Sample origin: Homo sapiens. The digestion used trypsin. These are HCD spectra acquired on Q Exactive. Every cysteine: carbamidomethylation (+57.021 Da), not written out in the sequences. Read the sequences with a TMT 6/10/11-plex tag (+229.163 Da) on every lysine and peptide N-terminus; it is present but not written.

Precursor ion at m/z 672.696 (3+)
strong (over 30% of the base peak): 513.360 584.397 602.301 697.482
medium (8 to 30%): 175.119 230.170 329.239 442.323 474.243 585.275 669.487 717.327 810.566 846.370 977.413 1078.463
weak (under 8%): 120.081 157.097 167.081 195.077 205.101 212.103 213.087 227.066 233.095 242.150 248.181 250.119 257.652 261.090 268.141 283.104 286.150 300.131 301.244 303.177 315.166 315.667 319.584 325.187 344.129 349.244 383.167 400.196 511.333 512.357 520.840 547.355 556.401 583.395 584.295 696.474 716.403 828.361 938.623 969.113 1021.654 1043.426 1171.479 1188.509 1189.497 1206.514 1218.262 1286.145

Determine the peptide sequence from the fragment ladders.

Neutral precursor mass: 2015.066 Da, from m/z 672.696 at charge 3+.

With water plus a proton (19.018) as the starting point, the y ladder from the C-terminus reads:
y1 175.119: +156.101 = R
y2 303.177: +128.058 = Q
y4 474.243: +171.066 = possibly G + N (order not shown)
y5 602.301: +128.058 = Q
y6 717.327: +115.026 = D
y7 846.370: +129.043 = E
y8 977.413: +131.043 = M
y9 1078.463: +101.050 = T
y10 1206.514: +128.051 = Q
Last y ion to MH+: 809.56 = unidentified residues

b series, read from the N-terminus, beginning at a proton (1.007):
b1 329.239: +328.232 = V with the terminal +229.16
b2 442.323: +113.084 = L/I
b3 513.360: +71.037 = A
b4 584.397: +71.037 = A
b5 697.482: +113.085 = L/I
b6 810.566: +113.084 = L/I
b7 938.623: +128.057 = Q

Sequence with mass gaps: VLAALLQTMEDQ(171.066 Da)QR. Read L as L or I.

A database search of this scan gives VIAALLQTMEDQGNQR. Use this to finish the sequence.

The gap of 171.066 is GN, calculated 171.064.
Peptide mass: 2015.067 Da (calculated).

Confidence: 99%
Interpreted peaks: {"y1": 175.119, "internal TM-CO": 205.101, "whole tag": 230.170, "internal TM": 233.095, "internal LQ": 242.150, "internal ME": 261.090, "y2-NH3": 286.150, "internal QGN": 300.131, "a1": 301.244, "y2": 303.177, "b1": 329.239, "y3-NH3": 400.196, "b2": 442.323, "y4": 474.243, "b3": 513.360, "a4": 556.401, "b4": 584.397, "y5-NH3": 585.275, "y5": 602.301, "a5": 669.487, "b5": 697.482, "y6": 717.327, "b6": 810.566, "y7-H2O": 828.361, "y7": 846.370, "b7": 938.623, "y8": 977.413, "b8-H2O": 1021.654, "y9": 1078.463, "y10-H2O": 1188.509, "y10-NH3": 1189.497, "y10": 1206.514}